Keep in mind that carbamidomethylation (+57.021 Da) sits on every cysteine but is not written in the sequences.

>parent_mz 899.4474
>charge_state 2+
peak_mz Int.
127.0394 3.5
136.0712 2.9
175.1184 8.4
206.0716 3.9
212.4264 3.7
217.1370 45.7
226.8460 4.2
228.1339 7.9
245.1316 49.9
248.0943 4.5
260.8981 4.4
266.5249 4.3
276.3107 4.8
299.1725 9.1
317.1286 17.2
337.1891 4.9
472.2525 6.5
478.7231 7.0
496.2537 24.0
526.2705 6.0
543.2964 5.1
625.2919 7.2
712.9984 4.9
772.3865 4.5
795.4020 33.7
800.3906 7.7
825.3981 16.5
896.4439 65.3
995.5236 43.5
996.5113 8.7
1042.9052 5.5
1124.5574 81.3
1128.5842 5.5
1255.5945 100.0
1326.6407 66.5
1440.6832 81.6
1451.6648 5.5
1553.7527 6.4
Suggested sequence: MLINAMEVTGIEGTYR
Reliability: confident
Alternative assignments: none found
Calculated mass: 1796.8801 Da
Stretches of unproven order: M1-L2, G10-I11, G13-Y15
Annotation: y1 (175.1184), a2 (217.1370), internal-IN (228.1339), b2 (245.1316), internal-INA (299.1725), internal-NAM (317.1286), b4 (472.2525), y4 (496.2537), b5-17 (526.2705), b5 (543.2964), y5 (625.2919), y7 (795.4020), y15-17^2+ (825.3981), y8 (896.4439), y9 (995.5236), y10 (1124.5574), y11 (1255.5945), y12 (1326.6407), y13 (1440.6832), y14 (1553.7527)

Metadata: The study covers Spodoptera frugiperda and Trichoplusia ni. Experimental condition: strain: High Five; material: cells; extract: tryptic peptides, high pH reversed-phase prefractionated; method: MaxQuant Andromeda peak list, HCD FTMS. The digest was prepared with trypsin. Fragment peaks have been charge-reduced to 1+ wherever their charge could be determined.